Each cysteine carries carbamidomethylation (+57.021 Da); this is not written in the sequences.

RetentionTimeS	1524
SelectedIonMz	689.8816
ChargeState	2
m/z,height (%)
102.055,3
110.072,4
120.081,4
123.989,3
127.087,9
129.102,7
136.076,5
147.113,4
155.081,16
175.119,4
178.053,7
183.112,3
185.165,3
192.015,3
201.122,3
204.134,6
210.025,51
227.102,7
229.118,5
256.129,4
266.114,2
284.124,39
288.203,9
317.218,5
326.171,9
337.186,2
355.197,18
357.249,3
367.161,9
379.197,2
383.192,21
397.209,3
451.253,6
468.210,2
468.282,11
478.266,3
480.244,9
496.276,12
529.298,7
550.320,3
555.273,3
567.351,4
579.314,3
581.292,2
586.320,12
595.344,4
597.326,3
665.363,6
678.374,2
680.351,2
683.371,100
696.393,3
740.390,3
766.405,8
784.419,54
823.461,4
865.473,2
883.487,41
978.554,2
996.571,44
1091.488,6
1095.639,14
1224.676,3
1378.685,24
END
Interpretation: GPEVLVTPGPDIGK
Confidence: 0.99
Modifications: none; Monoisotopic mass: 1377.7504 Da; Precursor mass error: -1.3 ppm; Matched intensity: 75%; Backbone bonds with an ion: 11 of 13; From protein: 26S proteasome regulatory subunit RPN10 (ACA1_376240, L8HF89); Residues the ladder does not order: G1-P2, P10-D11
Ion assignments: 147.113 y1, 204.134 y2, 317.218 y3, 529.298 y5, 586.320 y6, 683.371 y7, 784.419 y8, 883.487 y9, 996.571 y10, 1095.639 y11, 1224.676 y12, 155.081 b2, 284.124 b3, 383.192 b4, 496.276 b5, 595.344 b6, 696.393 b7, 129.102 y1-H2O, 665.363 y7-H2O, 766.405 y8-H2O, 865.473 y9-H2O, 978.554 y10-H2O, 266.114 b3-H2O, 478.266 b5-H2O, 127.087 a2, 256.129 a3, 355.197 a4, 468.282 a5, 567.351 a6, 183.112 int VT-H2O, 201.122 int VT, 227.102 int PE, 229.118 int EV, 326.171 int PEV, 367.161 int PGPD, 480.244 int PGPDI, 102.055 immonium E

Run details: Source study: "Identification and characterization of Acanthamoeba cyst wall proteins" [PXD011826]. Origin (species): Acanthamoeba castellanii str. Neff. Peptides were produced with trypsin as the protease.